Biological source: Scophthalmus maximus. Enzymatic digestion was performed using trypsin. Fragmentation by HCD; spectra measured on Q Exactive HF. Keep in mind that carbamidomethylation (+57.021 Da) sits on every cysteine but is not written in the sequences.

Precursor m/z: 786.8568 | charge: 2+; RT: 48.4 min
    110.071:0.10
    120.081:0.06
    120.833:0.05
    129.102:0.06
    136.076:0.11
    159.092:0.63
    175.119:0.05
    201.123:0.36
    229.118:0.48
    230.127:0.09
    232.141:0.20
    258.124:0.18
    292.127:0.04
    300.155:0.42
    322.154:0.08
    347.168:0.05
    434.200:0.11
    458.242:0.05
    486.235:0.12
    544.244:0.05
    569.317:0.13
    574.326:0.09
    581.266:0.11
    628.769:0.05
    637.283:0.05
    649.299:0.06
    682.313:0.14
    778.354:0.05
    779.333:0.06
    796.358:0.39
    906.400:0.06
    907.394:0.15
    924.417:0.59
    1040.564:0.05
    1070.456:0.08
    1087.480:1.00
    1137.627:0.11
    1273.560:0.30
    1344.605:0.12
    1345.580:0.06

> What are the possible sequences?
DLAWYQNTFSDGR (prob. 99%)

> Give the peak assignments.
1087.48: y9; 159.09: imm. W; 924.42: y8; 229.12: b2; 300.16: b3; 796.36: y7; 201.12: a2; 1273.56: y10; 232.14: y2; 258.12: internal AW; 907.39: y8-NH3; 682.31: y6; 1344.61: y11; 486.24: b4; 434.20: y4; 581.27: y5; 136.08: imm. Y; 230.13: internal AW-CO; 1070.46: y9-NH3; 906.40: y8-H2O; 120.08: imm. F; 649.30: b5; 779.33: y7-NH3; 628.77: y10-NH3(2+); 637.28: y10(2+); 347.17: y3; 458.24: a4; 175.12: y1; 544.24: y9(2+); 292.13: internal YQ

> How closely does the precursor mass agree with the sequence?
Using the theoretical m/z of 786.8575, one obtains an error of -0.9 ppm.